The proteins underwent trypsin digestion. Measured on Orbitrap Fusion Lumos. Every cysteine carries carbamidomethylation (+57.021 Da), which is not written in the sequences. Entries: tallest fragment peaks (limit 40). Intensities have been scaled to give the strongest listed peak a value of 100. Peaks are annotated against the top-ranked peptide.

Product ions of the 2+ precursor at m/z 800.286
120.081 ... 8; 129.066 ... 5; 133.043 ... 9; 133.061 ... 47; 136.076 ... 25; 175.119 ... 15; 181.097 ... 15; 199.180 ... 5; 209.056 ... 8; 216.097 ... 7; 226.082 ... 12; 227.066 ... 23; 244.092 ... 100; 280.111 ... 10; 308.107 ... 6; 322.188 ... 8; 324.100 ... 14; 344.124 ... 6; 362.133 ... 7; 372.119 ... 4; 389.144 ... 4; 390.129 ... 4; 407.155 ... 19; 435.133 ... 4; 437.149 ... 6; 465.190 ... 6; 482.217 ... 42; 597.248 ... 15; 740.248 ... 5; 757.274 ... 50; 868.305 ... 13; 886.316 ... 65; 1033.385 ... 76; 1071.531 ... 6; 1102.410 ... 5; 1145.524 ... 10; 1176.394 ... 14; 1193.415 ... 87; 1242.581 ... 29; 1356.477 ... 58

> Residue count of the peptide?
11 residues in total.

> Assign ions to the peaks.
ion	m/z
y1	175.12
y2	322.19
y3	482.22
y4	597.25
y5	757.27
y6	886.32
y7	1033.39
y8	1193.42
y9	1356.48
b2	244.09
b3	407.16
y3-NH3	465.19
y5-NH3	740.25
y6-H2O	868.31
y8-NH3	1176.39
b2-H2O	226.08
b2-NH3	227.07
b3-H2O	389.14
b3-NH3	390.13
a2	216.10
internal-CF-CO	280.11
internal-CF	308.11
internal-YC	324.10
internal-CFE	437.15
Imm-F	120.08
Imm-C(cam)	133.04
Imm-Y	136.08

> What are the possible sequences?
1. DQYCFECDCFR (confidence 99%)

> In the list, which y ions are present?
y1, y2, y3, y4, y5, y6, y7, y8 and y9.

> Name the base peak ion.
What appears at m/z 244.092 is b2, namely the first 2 residues (DQ), charge 1+.

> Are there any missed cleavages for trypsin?
The peptide contains none.